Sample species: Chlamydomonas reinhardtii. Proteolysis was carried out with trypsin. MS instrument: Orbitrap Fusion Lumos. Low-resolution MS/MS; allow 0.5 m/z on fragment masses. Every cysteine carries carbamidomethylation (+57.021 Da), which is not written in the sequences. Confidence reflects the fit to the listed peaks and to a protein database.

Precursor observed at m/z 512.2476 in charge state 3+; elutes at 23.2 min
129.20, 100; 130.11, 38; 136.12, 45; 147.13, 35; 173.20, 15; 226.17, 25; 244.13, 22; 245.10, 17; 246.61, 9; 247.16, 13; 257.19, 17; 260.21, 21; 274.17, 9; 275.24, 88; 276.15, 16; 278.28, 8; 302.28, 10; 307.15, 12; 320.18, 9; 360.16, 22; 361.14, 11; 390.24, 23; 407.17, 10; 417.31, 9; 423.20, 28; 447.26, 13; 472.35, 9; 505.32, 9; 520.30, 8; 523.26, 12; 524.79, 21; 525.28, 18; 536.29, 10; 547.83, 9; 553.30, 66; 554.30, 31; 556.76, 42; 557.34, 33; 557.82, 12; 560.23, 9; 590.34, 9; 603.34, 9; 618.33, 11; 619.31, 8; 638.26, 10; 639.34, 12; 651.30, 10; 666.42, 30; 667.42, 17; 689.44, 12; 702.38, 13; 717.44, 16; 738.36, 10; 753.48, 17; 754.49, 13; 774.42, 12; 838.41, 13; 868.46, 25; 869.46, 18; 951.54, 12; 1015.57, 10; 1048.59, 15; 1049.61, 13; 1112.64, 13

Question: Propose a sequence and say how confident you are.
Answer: {"MKYPM(+15.99)DSIYDKK": "99%"}

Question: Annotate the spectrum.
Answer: y1 (147.13), y2 (275.24), y3 (390.24), y4 (553.30), y5 (666.42), y6 (753.48), y7 (868.46), y8 (1015.57), y9 (1112.64), y9 2+ (556.76), y10 2+ (638.26), y11 2+ (702.38), b2 (260.21), b3 (423.20), b4 (520.30), y1-H2O (129.20), y2-H2O (257.19), y4-NH3 (536.29), a5 (639.34), Y immonium (136.12), y4 M+1 (554.30)

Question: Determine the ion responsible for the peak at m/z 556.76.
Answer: At m/z 556.76 the ion is y9 2+, which denotes the last 9 residues (PMDSIYDKK), charge 2+.

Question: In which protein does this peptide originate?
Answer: Putative ribosomal protein uS2-like (rps2-2, Q8HUH1), residues 78 to 89 (shared; other genes: 1).

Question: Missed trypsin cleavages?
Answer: Yes, 2: after K2 and K11.